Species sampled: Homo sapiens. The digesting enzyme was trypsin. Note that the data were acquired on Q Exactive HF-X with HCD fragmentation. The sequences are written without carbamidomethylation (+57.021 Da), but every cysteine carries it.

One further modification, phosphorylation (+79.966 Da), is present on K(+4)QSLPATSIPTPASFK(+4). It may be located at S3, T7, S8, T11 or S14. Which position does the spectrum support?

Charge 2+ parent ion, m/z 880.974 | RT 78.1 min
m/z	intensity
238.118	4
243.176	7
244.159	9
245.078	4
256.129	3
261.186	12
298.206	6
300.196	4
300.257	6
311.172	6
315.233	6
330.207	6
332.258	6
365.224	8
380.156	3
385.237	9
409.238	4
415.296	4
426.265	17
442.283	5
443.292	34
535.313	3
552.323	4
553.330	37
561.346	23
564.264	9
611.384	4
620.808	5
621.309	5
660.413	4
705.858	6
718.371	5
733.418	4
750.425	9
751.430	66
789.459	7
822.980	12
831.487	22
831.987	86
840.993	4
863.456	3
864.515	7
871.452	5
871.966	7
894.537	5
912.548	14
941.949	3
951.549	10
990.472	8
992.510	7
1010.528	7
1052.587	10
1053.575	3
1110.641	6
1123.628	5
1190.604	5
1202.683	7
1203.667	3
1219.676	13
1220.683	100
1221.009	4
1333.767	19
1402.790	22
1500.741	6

The site is S3: K(+4)QS(ph)LPATSIPTPASFK(+4). Checked against y10 at 1052.587, y12 at 1220.683 and y13 at 1333.767: S3 fits, no fit for T7. When tested against y9 at 951.549, y12 at 1220.683 and y13 at 1333.767, the placement at S3 holds and the placement at S8 does not. When tested against y7 at 751.430, y12 at 1220.683 and y13 at 1333.767, the placement at S3 holds and the placement at T11 does not.

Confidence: very high
Fragment assignments:
298.206 y2
385.237 y3
553.330 y5
751.430 y7
864.515 y8
951.549 y9
1052.587 y10
1123.628 y11
1220.683 y12
1333.767 y13
261.186 b2
1010.528 b9
535.313 y5-H2O
733.418 y7-H2O
1202.683 y12-H2O
1203.667 y12-NH3
1402.790 y14-H3PO4
243.176 b2-H2O
244.159 b2-NH3
330.207 b3-H3PO4
443.292 b4-H3PO4
611.384 b6-H3PO4
912.548 b9-H3PO4
992.510 b9-H2O
1110.641 b11-H3PO4
1190.604 b11-H2O
831.987 precursor-H3PO4++
871.966 precursor-H2O++
238.118 PAS-H2O internal
256.129 PAS internal